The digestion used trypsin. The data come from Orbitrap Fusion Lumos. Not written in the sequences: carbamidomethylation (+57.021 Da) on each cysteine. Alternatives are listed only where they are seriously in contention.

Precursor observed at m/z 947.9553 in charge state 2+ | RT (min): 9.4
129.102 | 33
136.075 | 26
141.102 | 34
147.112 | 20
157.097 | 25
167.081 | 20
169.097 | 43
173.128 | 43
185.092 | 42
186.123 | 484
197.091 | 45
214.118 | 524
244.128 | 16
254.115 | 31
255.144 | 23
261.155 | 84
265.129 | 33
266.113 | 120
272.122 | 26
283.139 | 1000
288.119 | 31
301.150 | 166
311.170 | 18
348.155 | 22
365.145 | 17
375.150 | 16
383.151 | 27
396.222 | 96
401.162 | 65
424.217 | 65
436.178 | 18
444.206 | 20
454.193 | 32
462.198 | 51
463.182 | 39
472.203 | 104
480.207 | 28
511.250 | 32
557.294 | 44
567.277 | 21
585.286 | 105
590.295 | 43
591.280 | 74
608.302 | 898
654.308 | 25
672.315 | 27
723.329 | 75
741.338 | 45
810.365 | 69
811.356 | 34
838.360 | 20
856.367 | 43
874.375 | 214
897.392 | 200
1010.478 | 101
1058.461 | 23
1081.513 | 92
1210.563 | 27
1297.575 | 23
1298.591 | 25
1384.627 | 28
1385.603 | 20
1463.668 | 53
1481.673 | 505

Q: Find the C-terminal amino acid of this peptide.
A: Lysine, symbol K.

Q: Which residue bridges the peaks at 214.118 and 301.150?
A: Gap: 87.032 | Match: serine (S) | Residue mass: 87.032

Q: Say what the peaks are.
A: 147.112 [y1+ +K], 261.155 [y2+ +N], 424.217 [y3+ +Y], 511.250 [y4+ +S], 608.302 [y5+ +P], 723.329 [y6+ +D], 810.365 [y7+ +S], 897.392 [y8+ +S], 1010.478 [y9+ +L], 1081.513 [y10+ +A], 1210.563 [y11+ +E], 1384.627 [y13+ +SS], 1481.673 [y14+ +P], 741.338 [y14++], 214.118 [b2+ +NV], 301.150 [b3+ +S], 129.102 [y1-H2O+], 244.128 [y2-NH3+], 590.295 [y5-H2O+], 591.280 [y5-NH3+], 1463.668 [y14-H2O+], 197.091 [b2-NH3+], 283.139 [b3-H2O+], 396.222 [b4-H2O+], 186.123 [a2+], 157.097 [int. PS-CO], 167.081 [int. PS-H2O], 185.092 [int. PS], 254.115 [int. PSS-H2O], 272.122 [int. PSS], 288.119 [int. SEA], 348.155 [int. PSY], 365.145 [int. SYN], 375.150 [int. SSEA], 462.198 [int. PSYN], 463.182 [int. DPSY], 472.203 [int. PSSEA], 585.286 [int. PSSEAL], 136.075 [immonium Y]

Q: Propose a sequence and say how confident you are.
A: {"NVSIPSSEALSSDPSYNK": 0.99}

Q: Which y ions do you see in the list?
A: y1, y2, y3, y4, y5, y6, y7, y8, y9, y10, y11, y13 and y14.

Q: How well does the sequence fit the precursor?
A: The m/z calculates to 947.9551, so the error is +0.2 ppm.